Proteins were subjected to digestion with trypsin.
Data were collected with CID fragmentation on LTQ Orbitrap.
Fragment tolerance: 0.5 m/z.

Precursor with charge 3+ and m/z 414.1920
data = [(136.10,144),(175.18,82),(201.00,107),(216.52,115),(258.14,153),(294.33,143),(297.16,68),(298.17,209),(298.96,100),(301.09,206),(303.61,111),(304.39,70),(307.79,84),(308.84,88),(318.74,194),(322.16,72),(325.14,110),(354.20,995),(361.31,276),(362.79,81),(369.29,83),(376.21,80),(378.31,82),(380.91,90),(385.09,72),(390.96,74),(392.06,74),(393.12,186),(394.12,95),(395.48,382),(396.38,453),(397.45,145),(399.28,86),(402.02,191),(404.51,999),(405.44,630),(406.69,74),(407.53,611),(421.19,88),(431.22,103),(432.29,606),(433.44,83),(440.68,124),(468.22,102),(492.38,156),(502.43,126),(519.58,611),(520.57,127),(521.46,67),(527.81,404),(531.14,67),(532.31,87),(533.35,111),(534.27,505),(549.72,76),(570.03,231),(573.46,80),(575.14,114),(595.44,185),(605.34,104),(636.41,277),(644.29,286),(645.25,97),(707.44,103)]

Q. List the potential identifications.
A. GEAYIAGM[Oxidation]AGER
How sure: 99%

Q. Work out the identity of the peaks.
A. 136.10 [Imm-Y], 175.18 [y1+], 258.14 [b3+], 318.74 [y6++], 354.20 [y7++], 361.31 [y3+], 396.38 [b8-H2O++], 421.19 [b4+], 432.29 [y4+], 433.44 [y4+ isotope], 440.68 [b9++], 492.38 [y9++], 527.81 [y10++], 534.27 [b5+], 605.34 [b6+], 636.41 [y6+], 707.44 [y7+]

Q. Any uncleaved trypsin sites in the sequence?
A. None were missed.

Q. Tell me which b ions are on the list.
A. b3, b4, b5, b6 and b9.

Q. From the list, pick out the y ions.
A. y1, y3, y4, y6, y7, y9 and y10.